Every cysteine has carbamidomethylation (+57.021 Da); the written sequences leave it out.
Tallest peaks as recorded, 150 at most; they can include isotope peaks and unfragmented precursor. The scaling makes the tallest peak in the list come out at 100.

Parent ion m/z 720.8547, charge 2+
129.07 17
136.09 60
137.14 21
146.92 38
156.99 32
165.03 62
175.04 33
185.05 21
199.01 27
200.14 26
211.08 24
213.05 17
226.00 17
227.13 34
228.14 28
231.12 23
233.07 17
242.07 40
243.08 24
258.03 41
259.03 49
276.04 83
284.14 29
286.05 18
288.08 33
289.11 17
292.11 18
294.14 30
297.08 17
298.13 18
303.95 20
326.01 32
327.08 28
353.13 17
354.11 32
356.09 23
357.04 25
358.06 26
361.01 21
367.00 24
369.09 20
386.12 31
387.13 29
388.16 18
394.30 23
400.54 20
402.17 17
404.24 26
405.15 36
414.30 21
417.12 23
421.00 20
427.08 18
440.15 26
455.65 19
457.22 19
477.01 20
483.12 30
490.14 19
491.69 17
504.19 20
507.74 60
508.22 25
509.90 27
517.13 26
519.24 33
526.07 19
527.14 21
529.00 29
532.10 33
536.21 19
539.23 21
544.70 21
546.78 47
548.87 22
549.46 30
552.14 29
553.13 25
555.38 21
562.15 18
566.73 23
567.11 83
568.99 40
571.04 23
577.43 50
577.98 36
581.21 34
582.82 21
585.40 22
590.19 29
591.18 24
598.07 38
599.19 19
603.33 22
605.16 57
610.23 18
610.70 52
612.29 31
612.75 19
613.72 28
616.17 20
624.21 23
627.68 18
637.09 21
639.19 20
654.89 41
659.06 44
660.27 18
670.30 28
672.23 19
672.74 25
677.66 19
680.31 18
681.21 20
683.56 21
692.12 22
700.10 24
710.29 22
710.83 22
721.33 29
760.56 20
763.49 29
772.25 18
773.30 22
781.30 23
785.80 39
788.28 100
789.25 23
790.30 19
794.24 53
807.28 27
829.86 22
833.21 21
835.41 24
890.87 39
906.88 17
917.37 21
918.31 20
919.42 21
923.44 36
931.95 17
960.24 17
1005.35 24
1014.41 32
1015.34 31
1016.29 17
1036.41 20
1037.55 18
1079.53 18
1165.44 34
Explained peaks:
- 146.92: y1 +K
- 404.24: y3 +QE
- 567.11: y4 +Y
- 680.31: y5 +I
- 794.24: y6 +N
- 923.44: y7 +E
- 1036.41: y8 +L
- 1165.44: y9 +E
- 405.15: b3 +FQE
- 490.14: a4
- 259.03: b2-NH3 or y2-NH3
- 276.04: y2 or b2
- 136.09: imm Y
Plausible peptides:
#1 FQELENIYQEK 99%
Elemental formula: C65H97N15O22
Mass error: +1.1 ppm
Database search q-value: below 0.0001
Measured neutral mass: 1439.695 Da

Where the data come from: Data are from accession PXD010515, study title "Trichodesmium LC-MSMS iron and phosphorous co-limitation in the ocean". Organism: Trichodesmium erythraeum IMS101. The digestion used trypsin. Which instrument? Orbitrap Fusion. Fragment m/z values are accurate only to about 0.5.